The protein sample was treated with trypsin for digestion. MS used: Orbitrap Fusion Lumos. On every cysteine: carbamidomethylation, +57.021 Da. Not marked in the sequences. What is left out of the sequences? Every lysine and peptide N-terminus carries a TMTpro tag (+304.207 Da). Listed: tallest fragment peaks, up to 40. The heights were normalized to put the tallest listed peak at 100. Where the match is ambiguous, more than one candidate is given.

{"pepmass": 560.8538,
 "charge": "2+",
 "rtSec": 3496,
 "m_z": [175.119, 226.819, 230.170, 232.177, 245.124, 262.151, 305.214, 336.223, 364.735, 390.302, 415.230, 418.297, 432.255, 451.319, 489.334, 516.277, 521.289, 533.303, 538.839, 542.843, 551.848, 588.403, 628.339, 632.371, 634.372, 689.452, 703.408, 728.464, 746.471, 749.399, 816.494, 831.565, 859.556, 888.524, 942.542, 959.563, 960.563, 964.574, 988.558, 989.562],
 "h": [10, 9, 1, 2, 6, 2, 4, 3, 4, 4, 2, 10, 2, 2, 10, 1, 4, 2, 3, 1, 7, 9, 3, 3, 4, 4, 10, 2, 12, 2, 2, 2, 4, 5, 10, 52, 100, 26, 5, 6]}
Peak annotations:
- y1, 175.12
- y2, 262.15
- y4, 432.26
- y5, 533.30
- y6, 632.37
- y7, 703.41
- b1, 418.30
- b2, 489.33
- b3, 588.40
- b4, 689.45
- b5, 746.47
- b6, 859.56
- y2-NH3, 245.12
- y4-NH3, 415.23
- y5-NH3, 516.28
- b5-H2O, 728.46
- a1, 390.30
- a6, 831.57
- precursor-H2O 2+, 551.85
- tag ion, 305.21
Candidates:
#1 LAVTGLSR, 99%
Molecular formula: C43[13C]7H90N12[15N]2O14; Error: -0.5 ppm; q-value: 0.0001; Residues the ladder does not order: none